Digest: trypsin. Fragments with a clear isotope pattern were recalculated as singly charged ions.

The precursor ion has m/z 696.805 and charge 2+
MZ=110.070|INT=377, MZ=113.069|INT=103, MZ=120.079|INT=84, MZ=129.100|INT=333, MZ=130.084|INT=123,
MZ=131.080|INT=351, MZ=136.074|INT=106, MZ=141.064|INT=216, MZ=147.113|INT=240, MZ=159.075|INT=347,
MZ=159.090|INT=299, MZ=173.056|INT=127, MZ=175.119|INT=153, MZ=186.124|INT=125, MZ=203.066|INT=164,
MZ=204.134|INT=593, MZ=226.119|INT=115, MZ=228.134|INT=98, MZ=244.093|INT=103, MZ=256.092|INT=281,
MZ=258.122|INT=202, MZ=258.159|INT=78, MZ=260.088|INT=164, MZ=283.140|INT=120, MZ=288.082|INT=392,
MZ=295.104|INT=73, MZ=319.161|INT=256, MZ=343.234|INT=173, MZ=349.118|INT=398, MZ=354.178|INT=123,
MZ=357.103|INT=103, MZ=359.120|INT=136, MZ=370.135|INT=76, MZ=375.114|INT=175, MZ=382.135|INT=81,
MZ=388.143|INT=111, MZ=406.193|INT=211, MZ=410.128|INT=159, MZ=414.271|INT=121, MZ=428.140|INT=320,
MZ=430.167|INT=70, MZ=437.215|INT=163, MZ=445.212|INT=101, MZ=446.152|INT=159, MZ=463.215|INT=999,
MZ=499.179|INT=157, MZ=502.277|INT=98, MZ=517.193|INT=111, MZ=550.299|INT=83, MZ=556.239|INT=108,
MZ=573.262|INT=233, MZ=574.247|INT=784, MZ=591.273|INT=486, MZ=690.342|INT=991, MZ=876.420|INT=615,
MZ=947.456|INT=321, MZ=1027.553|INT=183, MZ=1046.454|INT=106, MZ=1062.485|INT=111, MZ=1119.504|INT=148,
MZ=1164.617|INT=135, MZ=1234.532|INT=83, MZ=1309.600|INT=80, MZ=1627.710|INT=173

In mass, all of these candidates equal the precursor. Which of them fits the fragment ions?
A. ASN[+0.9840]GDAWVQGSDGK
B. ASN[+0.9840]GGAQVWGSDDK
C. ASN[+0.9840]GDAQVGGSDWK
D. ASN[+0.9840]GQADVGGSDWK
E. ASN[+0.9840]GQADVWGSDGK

Pick A, ASN[+0.9840]GDAWVQGSDGK.

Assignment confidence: secure
Peak assignments:
129.100: y(1)-18
130.084: y(1)-17
131.080: a(2)
141.064: b(2)-18
147.113: y(1)
159.075: b(2)
159.090: imm(W)
173.056: int N[+0.9840]G
186.124: y(2)-18
203.066: int SN[+0.9840]
204.134: y(2)
228.134: int VQ
244.093: int GDA
256.092: b(3)-18
258.122: int AW
260.088: int SN[+0.9840]G
288.082: int N[+0.9840]GD
319.161: y(3)
359.120: int N[+0.9840]GDA
375.114: int SN[+0.9840]GD
406.193: y(4)
428.140: b(5)-18
446.152: b(5)
463.215: y(5)
499.179: b(6)-18
517.193: b(6)
573.262: y(6)-18
574.247: y(6)-17
591.273: y(6)
690.342: y(7)
876.420: y(8)
947.456: y(9)
1062.485: y(10)
1119.504: y(11)
1234.532: y(12)